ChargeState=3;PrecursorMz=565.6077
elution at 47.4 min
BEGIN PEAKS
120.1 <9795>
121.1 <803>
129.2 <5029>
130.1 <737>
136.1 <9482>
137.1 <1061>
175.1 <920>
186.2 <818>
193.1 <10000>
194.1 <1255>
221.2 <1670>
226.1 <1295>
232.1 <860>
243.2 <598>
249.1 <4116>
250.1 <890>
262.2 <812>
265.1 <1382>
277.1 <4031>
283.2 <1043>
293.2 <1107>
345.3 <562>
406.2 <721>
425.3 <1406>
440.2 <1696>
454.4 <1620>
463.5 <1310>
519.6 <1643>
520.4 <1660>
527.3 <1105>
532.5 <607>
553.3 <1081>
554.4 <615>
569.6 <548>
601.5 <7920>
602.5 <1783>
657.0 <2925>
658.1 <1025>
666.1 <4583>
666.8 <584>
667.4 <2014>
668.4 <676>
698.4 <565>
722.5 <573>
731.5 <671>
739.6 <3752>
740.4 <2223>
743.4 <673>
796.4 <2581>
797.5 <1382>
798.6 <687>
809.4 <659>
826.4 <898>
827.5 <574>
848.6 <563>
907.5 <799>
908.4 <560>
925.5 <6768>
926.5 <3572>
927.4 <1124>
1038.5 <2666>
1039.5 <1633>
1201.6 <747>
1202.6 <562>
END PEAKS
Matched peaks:
- 120.1: immonium F
- 175.1: y1
- 262.2: y2
- 345.3: y3-H2O
- 454.4: b9-H2O^2+
- 463.5: b9^2+
- 601.5: b11^2+
- 796.4: b8
- 797.5: b8 M+1
- 907.5: b9-H2O
- 925.5: b9
- 926.5: b9 M+1
- 1201.6: b11
- 1202.6: b11 M+1
Suggested sequence: ALEPSAVQEEFMTSR - probable
Mods: none | Elemental formula: C72H115N19O26S | Calculated mass: 1693.7981 Da | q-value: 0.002 | Protein's organism: Homo sapiens | Observed mass: 1693.801 Da | Residues whose order the peaks leave open: A1-Q8, E10-F11, M12-T13

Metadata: Source species: Homo sapiens. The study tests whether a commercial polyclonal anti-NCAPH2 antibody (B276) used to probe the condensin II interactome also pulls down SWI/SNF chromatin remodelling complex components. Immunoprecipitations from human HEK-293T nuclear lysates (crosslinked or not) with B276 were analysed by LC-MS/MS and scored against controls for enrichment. Conditions of this sample: extract: on-bead tryptic digest of immunoprecipitate; method: Orbitrap Fusion. The protein sample was treated with trypsin for digestion. Fragmented using HCD. Low-resolution MS/MS; allow 0.5 m/z on fragment masses.